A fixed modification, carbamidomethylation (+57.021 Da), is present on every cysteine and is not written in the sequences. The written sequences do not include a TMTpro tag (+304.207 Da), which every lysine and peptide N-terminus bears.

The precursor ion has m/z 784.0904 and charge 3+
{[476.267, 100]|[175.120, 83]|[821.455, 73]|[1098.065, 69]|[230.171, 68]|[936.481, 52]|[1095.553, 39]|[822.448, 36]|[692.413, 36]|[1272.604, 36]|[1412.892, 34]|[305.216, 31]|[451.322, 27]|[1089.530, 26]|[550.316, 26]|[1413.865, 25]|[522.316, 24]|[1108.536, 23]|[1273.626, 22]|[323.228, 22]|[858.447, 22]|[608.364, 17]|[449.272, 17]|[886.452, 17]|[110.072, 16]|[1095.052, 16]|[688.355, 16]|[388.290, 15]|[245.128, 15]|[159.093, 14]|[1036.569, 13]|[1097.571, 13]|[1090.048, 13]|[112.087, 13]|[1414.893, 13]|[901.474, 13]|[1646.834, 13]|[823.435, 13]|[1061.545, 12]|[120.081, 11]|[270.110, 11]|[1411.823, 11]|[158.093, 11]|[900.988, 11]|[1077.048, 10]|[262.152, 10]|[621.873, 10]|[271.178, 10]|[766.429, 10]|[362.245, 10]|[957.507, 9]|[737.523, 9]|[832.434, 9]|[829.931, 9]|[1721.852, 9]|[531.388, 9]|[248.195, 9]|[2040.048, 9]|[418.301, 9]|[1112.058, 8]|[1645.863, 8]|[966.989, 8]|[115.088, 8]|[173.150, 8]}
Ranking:
  GSTPYKGDDEGIFISR, 99%
PTMs: only the fixed ones | Mass error: +1.4 ppm | Bonds covered: 9 of 15 | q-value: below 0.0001 | Taxon: Mus musculus | Precursor neutral mass: 2349.249 Da
Matched peaks: {"112.087": "imm. R-NH3", "120.081": "imm. F", "158.093": "y1-NH3+", "175.120": "y1+", "245.128": "y2-NH3+", "262.152": "y2+", "305.216": "cleaved tag", "449.272": "b2+", "522.316": "a3+", "550.316": "b3+", "621.873": "b6++", "692.413": "y6+", "821.455": "y7+", "829.931": "b10++", "858.447": "b11++", "900.988": "y13++", "936.481": "y8+", "1108.536": "y10+"}

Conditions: Species: Mus musculus. Conditions of this sample: material: medial prefrontal cortex. Proteins were cut into peptides with trypsin. Which instrument? Orbitrap Fusion Lumos.